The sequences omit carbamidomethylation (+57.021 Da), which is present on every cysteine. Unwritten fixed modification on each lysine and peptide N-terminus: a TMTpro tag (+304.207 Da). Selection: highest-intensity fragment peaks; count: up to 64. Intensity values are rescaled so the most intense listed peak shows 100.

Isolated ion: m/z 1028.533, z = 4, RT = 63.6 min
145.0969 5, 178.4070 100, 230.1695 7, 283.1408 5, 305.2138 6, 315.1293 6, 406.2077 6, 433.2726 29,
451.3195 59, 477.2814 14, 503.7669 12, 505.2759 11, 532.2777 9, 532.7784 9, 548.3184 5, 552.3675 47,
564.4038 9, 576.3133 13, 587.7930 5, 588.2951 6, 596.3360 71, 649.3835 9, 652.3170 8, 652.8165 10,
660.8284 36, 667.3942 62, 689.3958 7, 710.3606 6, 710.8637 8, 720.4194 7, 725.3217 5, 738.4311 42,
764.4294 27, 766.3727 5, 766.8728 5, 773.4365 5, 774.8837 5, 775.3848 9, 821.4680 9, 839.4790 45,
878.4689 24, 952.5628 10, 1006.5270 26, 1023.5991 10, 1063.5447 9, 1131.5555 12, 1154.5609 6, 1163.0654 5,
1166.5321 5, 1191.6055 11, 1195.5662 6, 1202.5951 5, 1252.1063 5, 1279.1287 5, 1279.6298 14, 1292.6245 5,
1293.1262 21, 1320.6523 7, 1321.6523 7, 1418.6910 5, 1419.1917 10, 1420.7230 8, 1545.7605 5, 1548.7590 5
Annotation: 283.1408 = int. PAN, 305.2138 = whole tag, 315.1293 = int. GQE, 406.2077 = int. PPGPG, 433.2726 = b1, 451.3195 = y1, 505.2759 = int. PPGPGV, 552.3675 = y2, 596.3360 = b2, 649.3835 = y3-H2O, 667.3942 = y3, 720.4194 = y4-H2O, 738.4311 = y4, 764.4294 = b4, 821.4680 = y5-H2O, 839.4790 = y5, 878.4689 = b5, 952.5628 = y6, 1006.5270 = b6, 1023.5991 = y7, 1063.5447 = b7, 1191.6055 = b8, 1292.6245 = b20++, 1320.6523 = b9, 1321.6523 = b9 iso1, 1548.7590 = b11
Suggested sequence: QYPANQGQEVEYFVAGTHPYPPGPGVALTADTK (prob. 0.99)
Elemental formula: C175[13C]14H282N42[15N]4O56 | Calculated mass: 4110.0984 Da | Protein match: Pleiotropic regulator 1 (PLRG1, O43660) | Protein's organism: Homo sapiens | Observed mass: 4110.103 Da

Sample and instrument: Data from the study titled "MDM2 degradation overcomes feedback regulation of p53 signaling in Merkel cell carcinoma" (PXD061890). The sample was taken from Homo sapiens. Protease for the digest: trypsin. Fragmentation was carried out by HCD, with Orbitrap Fusion Lumos as the instrument.